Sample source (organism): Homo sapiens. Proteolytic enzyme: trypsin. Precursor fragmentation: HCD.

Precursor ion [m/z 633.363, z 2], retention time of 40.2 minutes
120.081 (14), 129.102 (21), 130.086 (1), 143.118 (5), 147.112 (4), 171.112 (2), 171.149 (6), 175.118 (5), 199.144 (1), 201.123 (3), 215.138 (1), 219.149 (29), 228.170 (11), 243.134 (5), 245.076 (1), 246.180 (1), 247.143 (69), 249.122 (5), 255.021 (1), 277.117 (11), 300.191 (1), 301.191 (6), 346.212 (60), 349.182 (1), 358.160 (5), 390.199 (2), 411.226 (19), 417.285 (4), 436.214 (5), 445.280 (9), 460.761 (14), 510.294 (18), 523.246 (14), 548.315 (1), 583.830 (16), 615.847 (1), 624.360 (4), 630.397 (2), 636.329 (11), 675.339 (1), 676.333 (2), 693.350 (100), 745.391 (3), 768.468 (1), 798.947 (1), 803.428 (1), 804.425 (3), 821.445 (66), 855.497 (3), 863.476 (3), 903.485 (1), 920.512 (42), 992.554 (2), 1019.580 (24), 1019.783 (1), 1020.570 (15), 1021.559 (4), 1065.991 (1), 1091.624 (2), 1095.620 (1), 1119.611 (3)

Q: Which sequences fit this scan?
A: VFVVKGLSSSSR - 99%

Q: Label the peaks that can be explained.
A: 175.118 is y1+ | 349.182 is y3+ | 436.214 is y4+ | 523.246 is y5+ | 636.329 is y6+ | 693.350 is y7+ | 821.445 is y8+ | 411.226 is y8++ | 920.512 is y9+ | 460.761 is y9++ | 1019.580 is y10+ | 510.294 is y10++ | 583.830 is y11++ | 247.143 is b2+ | 346.212 is b3+ | 445.280 is b4+ | 630.397 is b6+ | 675.339 is y7-H2O+ | 803.428 is y8-H2O+ | 804.425 is y8-NH3+ | 903.485 is y9-NH3+ | 219.149 is a2+ | 417.285 is a4+ | 624.360 is p-H2O++ | 143.118 is internal GL-CO | 171.112 is internal GL | 171.149 is internal VV-CO | 199.144 is internal VV | 201.123 is internal LS | 228.170 is internal VK | 120.081 is Imm-F

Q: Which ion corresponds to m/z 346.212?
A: The peak at m/z 346.212 belongs to b3+, i.e. the first 3 residues (VFV), charge 1+.

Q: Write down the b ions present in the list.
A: b2, b3, b4 and b6.

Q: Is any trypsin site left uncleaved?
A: 1, located after K5.

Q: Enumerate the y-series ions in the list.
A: y1, y3, y4, y5, y6, y7, y8, y9, y10 and y11.